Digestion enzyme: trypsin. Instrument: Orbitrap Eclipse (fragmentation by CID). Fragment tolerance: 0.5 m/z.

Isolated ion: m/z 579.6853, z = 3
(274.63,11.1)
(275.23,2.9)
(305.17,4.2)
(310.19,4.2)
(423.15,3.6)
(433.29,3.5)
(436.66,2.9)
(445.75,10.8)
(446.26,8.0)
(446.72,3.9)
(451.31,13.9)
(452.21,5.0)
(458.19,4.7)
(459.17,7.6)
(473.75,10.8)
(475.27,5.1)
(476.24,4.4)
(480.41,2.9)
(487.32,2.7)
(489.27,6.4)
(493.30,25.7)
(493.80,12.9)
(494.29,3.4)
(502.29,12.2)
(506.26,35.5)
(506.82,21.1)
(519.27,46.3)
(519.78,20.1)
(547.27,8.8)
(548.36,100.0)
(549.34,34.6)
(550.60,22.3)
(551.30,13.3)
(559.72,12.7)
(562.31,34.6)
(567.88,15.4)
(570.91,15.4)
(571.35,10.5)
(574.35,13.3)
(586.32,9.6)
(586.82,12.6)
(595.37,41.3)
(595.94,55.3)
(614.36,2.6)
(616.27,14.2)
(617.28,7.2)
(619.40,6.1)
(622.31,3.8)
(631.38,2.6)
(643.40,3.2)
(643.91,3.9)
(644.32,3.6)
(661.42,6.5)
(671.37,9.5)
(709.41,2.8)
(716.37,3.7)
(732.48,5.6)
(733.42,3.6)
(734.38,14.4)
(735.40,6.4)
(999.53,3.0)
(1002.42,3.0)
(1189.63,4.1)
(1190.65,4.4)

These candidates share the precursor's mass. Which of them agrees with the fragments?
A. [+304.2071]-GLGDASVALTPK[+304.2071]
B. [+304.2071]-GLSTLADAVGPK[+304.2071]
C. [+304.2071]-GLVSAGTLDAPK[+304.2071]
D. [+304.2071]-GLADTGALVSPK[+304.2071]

Result: C, [+304.2071]-GLVSAGTLDAPK[+304.2071]. The b and y ions that match come to 6 for A, 8 for B, 12 for C and 9 for D.

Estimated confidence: 99%
Annotated peaks: [(274.63, "y2++"), (310.19, "y3++"), (433.29, "y1-H2O+"), (445.75, "b7++"), (451.31, "y1+"), (452.21, "y1+ isotope"), (475.27, "b2+"), (493.30, "b8-H2O++"), (502.29, "b8++"), (548.36, "y2+"), (549.34, "y2+ isotope"), (559.72, "b9++"), (574.35, "b3+"), (586.32, "b10-H2O++"), (595.37, "b10++"), (619.40, "y3+"), (643.40, "b4-H2O+"), (643.91, "b11++"), (661.42, "b4+"), (716.37, "y4-H2O+"), (732.48, "b5+"), (734.38, "y4+"), (735.40, "y4+ isotope"), (1189.63, "b10+")]